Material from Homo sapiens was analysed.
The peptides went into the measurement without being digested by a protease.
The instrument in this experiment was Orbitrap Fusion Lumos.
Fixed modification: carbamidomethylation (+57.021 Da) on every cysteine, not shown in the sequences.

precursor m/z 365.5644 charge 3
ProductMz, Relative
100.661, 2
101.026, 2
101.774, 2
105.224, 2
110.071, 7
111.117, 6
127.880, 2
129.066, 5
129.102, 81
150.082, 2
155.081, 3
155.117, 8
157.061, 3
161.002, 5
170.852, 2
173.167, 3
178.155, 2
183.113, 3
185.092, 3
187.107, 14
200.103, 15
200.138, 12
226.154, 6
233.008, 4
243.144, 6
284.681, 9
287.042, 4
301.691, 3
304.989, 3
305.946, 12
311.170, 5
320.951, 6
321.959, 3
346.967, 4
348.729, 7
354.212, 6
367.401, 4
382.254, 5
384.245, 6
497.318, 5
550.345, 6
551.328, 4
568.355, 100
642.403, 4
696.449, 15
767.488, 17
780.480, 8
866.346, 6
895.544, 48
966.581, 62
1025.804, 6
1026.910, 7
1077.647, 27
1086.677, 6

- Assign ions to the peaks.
  187.107 → y2 +PA
568.355 → y5 +PRK
284.681 → y5++
696.449 → y6 +K
348.729 → y6++
767.488 → y7 +A
384.245 → y7++
895.544 → y9 +GA
966.581 → y10 +A
200.138 → b2 +KA
780.480 → b8
551.328 → y5-NH3
183.113 → b2-NH3
311.170 → b4-NH3
129.066 → AG internal
200.103 → AGA internal
226.154 → KP internal
382.254 → KPR internal

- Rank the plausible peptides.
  {"KAGAAKPRKPA": "99%"}

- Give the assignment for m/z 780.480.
  The m/z 780.480 peak is b8, meaning the first 8 residues (KAGAAKPR), charge 1+.